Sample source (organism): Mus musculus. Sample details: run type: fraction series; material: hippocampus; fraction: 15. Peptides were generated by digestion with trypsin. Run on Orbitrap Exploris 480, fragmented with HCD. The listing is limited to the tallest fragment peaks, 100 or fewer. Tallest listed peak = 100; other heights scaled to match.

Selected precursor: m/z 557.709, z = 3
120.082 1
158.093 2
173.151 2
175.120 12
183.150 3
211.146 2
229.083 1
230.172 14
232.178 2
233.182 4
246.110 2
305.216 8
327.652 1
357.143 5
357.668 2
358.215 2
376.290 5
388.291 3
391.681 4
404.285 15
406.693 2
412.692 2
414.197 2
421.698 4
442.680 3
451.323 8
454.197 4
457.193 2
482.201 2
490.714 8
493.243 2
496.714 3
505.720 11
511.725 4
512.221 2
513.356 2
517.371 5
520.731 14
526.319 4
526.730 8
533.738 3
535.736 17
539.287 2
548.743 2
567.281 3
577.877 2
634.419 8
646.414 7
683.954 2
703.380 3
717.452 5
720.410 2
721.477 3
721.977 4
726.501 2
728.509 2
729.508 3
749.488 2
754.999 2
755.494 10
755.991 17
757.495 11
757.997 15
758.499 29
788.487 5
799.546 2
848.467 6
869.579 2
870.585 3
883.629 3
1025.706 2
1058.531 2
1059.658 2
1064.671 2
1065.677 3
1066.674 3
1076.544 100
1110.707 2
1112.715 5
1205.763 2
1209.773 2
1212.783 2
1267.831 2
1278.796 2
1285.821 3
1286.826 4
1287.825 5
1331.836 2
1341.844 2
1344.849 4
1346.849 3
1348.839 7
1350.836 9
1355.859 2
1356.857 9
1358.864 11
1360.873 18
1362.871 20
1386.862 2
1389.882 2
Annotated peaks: y1 +K[TMTpro] 451.323, y2 +K[TMTpro] 883.629, y4 +AA 1025.706, y4^2 513.356, y5^2 +E 577.877, y6 +I 1267.831, y6^2 634.419, b1 +[TMTpro]-V 404.285, b2 +I 517.371, b3 +E 646.414, b4 +A 717.452, b5 +A 788.487, a1 376.290, whole tag 305.216
Interpretation: [TMTpro]-VIEAAK[TMTpro]K[TMTpro] (confidence 0.90)
Calculated monoisotopic mass: 1670.0912 Da
Explained intensity: 13%
Bond coverage: 6 of 6
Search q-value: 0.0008
Source protein: Hydroxyacylglutathione hydrolase, mitochondrial (Hagh, Q99KB8)